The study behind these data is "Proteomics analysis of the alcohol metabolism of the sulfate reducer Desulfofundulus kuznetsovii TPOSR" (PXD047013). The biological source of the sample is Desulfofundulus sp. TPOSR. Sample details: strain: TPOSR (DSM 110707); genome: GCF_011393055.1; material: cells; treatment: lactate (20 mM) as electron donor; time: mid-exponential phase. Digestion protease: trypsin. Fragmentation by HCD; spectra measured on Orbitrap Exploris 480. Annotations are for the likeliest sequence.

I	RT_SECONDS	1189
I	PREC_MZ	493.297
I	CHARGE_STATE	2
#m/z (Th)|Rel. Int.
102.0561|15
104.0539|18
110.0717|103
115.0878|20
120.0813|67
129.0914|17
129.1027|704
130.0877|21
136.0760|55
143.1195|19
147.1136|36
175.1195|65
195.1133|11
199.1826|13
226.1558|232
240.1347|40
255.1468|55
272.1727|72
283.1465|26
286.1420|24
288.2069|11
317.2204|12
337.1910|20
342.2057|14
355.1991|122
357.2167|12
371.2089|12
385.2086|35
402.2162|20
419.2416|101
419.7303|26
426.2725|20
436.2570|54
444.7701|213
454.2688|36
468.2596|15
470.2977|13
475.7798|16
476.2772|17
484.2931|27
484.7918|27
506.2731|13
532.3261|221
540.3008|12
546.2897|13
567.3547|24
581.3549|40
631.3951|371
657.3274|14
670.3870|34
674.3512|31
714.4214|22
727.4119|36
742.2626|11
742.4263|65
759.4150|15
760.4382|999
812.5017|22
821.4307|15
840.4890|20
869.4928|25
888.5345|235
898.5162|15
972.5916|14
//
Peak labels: y6 760.4382 | y5 631.3951 | y7 888.5345 | b2 226.1558 | y4 532.3261 | y7^2 444.7701 | b3 355.1991 | y3 419.2416 | y2 272.1727 | F immonium 120.0813 | y1 175.1195 | y6-H2O 742.4263 | y2-NH3 255.1468 | b4-H2O 436.2570 | b4 454.2688 | prec-H2O^2 M+1 484.7918 | prec-H2O^2 484.2931 | b5 567.3547 | b6 714.4214 | a4 426.2725 | y3-NH3 402.2162 | b3-H2O 337.1910 | E immonium 102.0561 | EVL internal 342.2057 | KEVL internal 470.2977 | KEV internal 357.2167
Peptide: PKEVLFPR
ID confidence: confident
Not ruled out: n/a
PTMs: none; Formula: C47H76N12O11; Monoisotopic mass: 984.5757 Da; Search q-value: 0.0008; Residues the ladder does not order: none